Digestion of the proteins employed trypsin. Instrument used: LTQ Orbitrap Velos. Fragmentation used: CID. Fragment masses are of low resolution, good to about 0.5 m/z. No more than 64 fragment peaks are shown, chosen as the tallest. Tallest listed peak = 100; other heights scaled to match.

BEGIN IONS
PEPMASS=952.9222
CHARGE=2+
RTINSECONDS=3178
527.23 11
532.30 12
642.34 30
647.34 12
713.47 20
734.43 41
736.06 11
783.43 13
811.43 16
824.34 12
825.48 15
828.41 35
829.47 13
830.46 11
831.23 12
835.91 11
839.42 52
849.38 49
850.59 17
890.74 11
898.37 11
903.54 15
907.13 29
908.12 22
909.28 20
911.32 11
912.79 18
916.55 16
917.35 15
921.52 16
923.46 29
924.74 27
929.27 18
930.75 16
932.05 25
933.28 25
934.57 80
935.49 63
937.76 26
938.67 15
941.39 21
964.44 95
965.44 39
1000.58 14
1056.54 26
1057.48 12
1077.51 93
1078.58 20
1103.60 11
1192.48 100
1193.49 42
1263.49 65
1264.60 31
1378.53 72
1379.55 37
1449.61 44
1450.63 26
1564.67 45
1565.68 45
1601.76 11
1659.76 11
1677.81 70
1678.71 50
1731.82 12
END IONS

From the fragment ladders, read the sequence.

Precursor m/z = 952.9222, charge = 2+, neutral mass = 1903.830 Da.

Beginning at water plus a proton (19.018), read the y ions from the C-terminus:
y ion 532.30: +513.28 = residues not identified by this step
y ion 647.34: +115.04 = D
y ion 734.43: +87.09 = S
y ion 849.38: +114.95 = D
y ion 964.44: +115.06 = D
y ion 1077.51: +113.07 = L/I
y ion 1192.48: +114.97 = D
y ion 1263.49: +71.01 = A
y ion 1378.53: +115.04 = D
y ion 1449.61: +71.08 = A
y ion 1564.67: +115.06 = D
y ion 1677.81: +113.14 = L/I
The whole peptide (MH+) lies 227.03 above the last y ion, matching possibly A + R, or K/Q + V, or L/I + N

b series, N-terminal residue first, counted from a proton (1.007):
b ion 527.23: +526.22 = residues not identified by this step
b ion 642.34: +115.11 = D
b ion 713.47: +71.13 = A
b ion 828.41: +114.94 = D
b ion 941.39: +112.98 = L/I
b ion 1056.54: +115.15 = D
b ion 1601.76: +545.22 = residues not identified by this step
The whole peptide (MH+ - H2O) lies 285.07 above the last b ion, matching possibly E + R, or V + W

The complement of y 532.30 lies 228.22 from b 1601.76: possibly D + L/I, or E + V, or M + P, or N + N

These singly charged ions give only part of the sequence: [227.03 Da]LDADADLDDSD[228.22 Da][285.07 Da]. Leu and Ile weigh the same, so both are written L.

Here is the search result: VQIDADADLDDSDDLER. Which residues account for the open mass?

227.03 Da is VQ, whose residues add up to 227.127.
228.22 Da is DL, whose residues add up to 228.111.
285.07 Da is ER, whose residues add up to 285.144.
The peptide's calculated mass is 1903.828 Da.

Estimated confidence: 99%
Fragment annotation: b5 = 527.23 | y4 = 532.30 | b6 = 642.34 | y5 = 647.34 | b7 = 713.47 | y6 = 734.43 | b8-NH3 = 811.43 | b8 = 828.41 | b8+i = 829.47 | y15²⁺ = 839.42 | y7 = 849.38 | y16²⁺ = 903.54 | b9-H2O = 923.46 | b9 = 941.39 | y8 = 964.44 | y8+i = 965.44 | b10 = 1056.54 | b10+i = 1057.48 | y9 = 1077.51 | y9+i = 1078.58 | y10 = 1192.48 | y10+i = 1193.49 | y11 = 1263.49 | y11+i = 1264.60 | y12 = 1378.53 | y12+i = 1379.55 | y13 = 1449.61 | y13+i = 1450.63 | y14 = 1564.67 | y14+i = 1565.68 | b15 = 1601.76 | y15-H2O = 1659.76 | y15 = 1677.81 | y15+i = 1678.71